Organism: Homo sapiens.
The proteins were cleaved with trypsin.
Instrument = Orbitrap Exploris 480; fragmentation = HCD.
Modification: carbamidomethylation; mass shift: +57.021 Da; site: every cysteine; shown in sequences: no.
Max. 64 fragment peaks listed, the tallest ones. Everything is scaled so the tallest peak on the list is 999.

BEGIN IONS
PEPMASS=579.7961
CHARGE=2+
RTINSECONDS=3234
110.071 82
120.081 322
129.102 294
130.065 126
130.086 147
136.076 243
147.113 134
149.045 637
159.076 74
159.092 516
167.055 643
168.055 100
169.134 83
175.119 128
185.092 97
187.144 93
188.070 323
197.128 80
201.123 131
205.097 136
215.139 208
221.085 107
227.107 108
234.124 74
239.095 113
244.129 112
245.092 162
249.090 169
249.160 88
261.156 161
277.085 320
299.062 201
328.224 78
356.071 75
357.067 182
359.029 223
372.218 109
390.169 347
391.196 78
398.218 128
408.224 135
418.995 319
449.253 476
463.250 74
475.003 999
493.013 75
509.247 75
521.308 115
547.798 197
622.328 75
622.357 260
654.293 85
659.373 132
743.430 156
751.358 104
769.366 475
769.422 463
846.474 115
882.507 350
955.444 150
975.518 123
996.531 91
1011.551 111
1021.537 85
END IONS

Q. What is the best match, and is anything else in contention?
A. M[Oxidation]EIFTLFNK (high, 99%)

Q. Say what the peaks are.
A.
mz,ion
147.113,y1 +K
261.156,y2 +N
408.224,y3 +F
521.308,y4 +L
622.357,y5 +T
769.422,y6 +F
882.507,y7 +I
1011.551,y8 +E
277.085,b2 +M[Oxidation]E
390.169,b3 +I
129.102,y1-18
130.086,y1-17
244.129,y2-17
391.196,y3-17
249.090,a2
547.798,prec-64(2+)
120.081,immonium F

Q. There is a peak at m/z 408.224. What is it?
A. The signal at m/z 408.224 corresponds to y3, namely the last 3 residues (FNK), charge 1+.

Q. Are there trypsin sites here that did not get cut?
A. Missed sites: 0.

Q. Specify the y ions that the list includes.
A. y1, y2, y3, y4, y5, y6, y7 and y8.

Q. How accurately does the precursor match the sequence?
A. Theoretical m/z 579.7968; mass error -1.2 ppm.